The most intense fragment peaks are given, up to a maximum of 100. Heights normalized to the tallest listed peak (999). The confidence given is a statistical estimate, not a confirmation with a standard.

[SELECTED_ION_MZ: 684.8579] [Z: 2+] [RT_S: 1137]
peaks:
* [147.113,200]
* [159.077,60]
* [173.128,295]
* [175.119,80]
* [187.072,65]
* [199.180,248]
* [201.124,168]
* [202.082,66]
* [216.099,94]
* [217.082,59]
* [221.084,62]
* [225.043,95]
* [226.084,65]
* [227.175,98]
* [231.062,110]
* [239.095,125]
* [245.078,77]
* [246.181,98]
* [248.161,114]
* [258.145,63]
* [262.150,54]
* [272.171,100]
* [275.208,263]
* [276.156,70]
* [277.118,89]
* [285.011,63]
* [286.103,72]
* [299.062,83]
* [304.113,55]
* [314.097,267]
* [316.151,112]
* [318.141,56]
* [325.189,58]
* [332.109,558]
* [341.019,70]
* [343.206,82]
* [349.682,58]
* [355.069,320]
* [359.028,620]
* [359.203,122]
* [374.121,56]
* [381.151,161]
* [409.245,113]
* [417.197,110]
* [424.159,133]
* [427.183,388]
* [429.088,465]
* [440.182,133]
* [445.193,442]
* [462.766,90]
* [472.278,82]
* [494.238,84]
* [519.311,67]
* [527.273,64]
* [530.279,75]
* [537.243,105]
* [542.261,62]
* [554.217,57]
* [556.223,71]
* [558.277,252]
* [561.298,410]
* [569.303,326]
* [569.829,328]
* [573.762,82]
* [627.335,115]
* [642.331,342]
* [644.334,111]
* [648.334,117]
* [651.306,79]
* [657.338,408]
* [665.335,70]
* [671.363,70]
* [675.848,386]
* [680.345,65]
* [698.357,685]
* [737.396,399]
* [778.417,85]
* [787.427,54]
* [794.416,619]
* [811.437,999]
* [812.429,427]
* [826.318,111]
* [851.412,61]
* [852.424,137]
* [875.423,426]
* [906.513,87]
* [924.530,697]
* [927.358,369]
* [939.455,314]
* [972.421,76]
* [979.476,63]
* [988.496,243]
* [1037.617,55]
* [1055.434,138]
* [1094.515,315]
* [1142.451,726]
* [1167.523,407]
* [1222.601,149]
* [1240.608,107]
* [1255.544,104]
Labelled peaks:
- y(1), 147.113
- y(2), 275.208
- y(6), 561.298
- y(7), 698.357
- y(7)^2+, 349.682
- y(8), 811.437
- y(9), 924.530
- y(9)^2+, 462.766
- y(10), 1037.617
- y(10)^2+, 519.311
- y(11)^2+, 569.829
- y(12)^2+, 627.335
- b(2), 231.062
- b(3), 332.109
- b(4), 445.193
- b(5), 558.277
- b(6), 671.363
- b(10), 979.476
- b(11), 1094.515
- b(12), 1222.601
- y(7)-H2O, 680.345
- y(8)-NH3, 794.416
- y(9)-H2O, 906.513
- b(3)-H2O, 314.097
- b(4)-H2O, 427.183
- a(3), 304.113
- a(4), 417.197
- a(5), 530.279
- precursor-H2O^2+, 675.848
- internal II-CO, 199.180
- internal DT, 217.082
- internal II, 227.175
Sequence: DDTIILHGGGDKK
Posterior probability: 99%
Not ruled out: nothing close
Monoisotopic mass: 1367.7045 Da
Precursor mass error: -2.4 ppm
Probable second peptide in the scan: GGSLQNPSPTAPSR (2+), giving y(1) 175.119, b(3) 202.082, y(2) 262.150, y(3) 359.203, y(8) 812.429, b(10) 939.455

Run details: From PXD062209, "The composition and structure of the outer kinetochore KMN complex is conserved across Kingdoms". The sample analysed here came from Arabidopsis thaliana. Sample conditions: material: cell suspension culture; extract: GSrhino affinity purification, on-bead digest. Enzyme used for proteolysis: trypsin. Spectra were acquired on Q Exactive.